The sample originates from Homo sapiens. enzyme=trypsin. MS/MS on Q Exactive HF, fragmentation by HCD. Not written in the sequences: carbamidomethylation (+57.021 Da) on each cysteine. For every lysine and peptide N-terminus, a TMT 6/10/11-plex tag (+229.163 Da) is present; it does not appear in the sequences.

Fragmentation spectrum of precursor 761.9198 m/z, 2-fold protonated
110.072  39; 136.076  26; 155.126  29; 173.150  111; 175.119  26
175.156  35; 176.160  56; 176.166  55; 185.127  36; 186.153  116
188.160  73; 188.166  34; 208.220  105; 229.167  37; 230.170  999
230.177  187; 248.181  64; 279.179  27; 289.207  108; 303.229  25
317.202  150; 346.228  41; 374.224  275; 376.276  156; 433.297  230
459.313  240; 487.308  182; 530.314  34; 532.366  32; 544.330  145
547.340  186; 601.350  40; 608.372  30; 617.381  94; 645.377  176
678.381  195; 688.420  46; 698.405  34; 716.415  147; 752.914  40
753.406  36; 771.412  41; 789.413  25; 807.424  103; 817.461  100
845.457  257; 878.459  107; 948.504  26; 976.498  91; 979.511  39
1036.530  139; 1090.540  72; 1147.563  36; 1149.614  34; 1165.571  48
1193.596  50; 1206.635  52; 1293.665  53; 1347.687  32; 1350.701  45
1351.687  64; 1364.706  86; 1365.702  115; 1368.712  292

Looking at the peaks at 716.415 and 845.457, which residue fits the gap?
That is a gap of 129.042, so it matches glutamate (E) (residue mass 129.043).

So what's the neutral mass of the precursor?
1521.825 Da [(m/z − 1.00728) × 2].

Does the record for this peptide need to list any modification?
No, nothing to report.

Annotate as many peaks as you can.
{"y1 +K": 376.276, "y2 +G": 433.297, "y3 +N": 547.340, "y4 +M": 678.381, "y5 +E": 807.424, "y6 +A": 878.459, "y7 +T": 979.511, "y8 +G": 1036.530, "y9 +L": 1149.614, "y10 +G": 1206.635, "b1 +S": 317.202, "b2 +G": 374.224, "b3 +L": 487.308, "b4 +G": 544.330, "b5 +T": 645.377, "b6 +A": 716.415, "b7 +E": 845.457, "b8 +M": 976.498, "b9 +N": 1090.540, "b10 +G": 1147.563, "y3-NH3": 530.314, "y5-H2O": 789.413, "b6-H2O": 698.405, "a1": 289.207, "a2": 346.228, "a3": 459.313, "a5": 617.381, "a6": 688.420, "a7": 817.461, "a8": 948.504, "prec-H2O++": 752.914, "prec-NH3++": 753.406, "whole tag": 230.170}

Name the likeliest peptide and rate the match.
SGLGTAEMNGK
Assignment confidence: 0.99

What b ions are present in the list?
b1, b2, b3, b4, b5, b6, b7, b8, b9 and b10.

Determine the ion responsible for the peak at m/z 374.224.
The annotation at m/z 374.224 is b2, which stands for the first 2 residues (SG), charge 1+.

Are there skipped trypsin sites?
Zero missed sites.